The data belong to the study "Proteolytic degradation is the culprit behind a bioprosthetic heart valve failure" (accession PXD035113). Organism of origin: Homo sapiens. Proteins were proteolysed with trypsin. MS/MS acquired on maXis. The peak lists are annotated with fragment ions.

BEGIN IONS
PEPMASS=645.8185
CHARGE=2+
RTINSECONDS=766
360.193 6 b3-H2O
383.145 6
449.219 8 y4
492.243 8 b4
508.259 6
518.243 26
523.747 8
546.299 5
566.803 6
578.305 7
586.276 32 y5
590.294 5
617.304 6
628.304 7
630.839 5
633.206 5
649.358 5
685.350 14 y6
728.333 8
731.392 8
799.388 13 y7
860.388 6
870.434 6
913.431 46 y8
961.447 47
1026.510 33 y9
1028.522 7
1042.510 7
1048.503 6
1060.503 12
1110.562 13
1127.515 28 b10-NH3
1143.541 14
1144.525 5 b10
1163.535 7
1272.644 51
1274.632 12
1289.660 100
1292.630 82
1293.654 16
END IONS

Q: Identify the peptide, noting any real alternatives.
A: YTLNNVHAC(cam)AK
Est. probability: 99%
Alternatives: none in contention

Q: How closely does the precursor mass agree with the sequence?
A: Taking 645.8166 as the calculated m/z, the error equals +2.9 ppm.

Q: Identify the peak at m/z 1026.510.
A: Peak m/z 1026.510 -> y9: the last 9 residues (LNNVHACAK), charge 1+.

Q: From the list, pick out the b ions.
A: b4 and b10.

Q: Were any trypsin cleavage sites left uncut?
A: Missed sites: 0.